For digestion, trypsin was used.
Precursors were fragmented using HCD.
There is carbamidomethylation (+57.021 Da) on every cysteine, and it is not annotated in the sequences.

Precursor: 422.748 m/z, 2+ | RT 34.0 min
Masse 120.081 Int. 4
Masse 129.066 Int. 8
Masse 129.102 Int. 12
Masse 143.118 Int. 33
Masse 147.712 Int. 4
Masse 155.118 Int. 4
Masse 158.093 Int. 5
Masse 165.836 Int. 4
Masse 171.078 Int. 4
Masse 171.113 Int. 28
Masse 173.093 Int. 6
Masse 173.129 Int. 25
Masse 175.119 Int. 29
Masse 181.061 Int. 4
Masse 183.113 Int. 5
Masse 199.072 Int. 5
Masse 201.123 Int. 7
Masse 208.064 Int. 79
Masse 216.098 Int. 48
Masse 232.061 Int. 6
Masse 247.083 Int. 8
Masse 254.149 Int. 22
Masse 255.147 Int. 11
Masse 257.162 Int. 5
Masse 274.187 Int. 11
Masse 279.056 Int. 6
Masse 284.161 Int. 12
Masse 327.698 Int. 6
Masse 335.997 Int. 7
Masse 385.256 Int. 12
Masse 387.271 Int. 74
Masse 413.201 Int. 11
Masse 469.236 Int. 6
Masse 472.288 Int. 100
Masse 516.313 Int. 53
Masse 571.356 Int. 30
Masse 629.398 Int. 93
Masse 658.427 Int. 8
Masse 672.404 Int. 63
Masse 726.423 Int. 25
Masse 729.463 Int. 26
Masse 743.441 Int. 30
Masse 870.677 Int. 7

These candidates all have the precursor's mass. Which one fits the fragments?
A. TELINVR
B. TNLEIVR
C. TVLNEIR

Best fit: B
Series b and y, matched ions: 3 for A, 7 for B and 3 for C.

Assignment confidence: 0.99
Ions assigned: y1-NH3 = 158.093, y1 = 175.119, b2-NH3 = 199.072, b2 = 216.098, y2-NH3 = 257.162, y2 = 274.187, y3 = 387.271, y4 = 516.313, y5 = 629.398, y6 = 743.441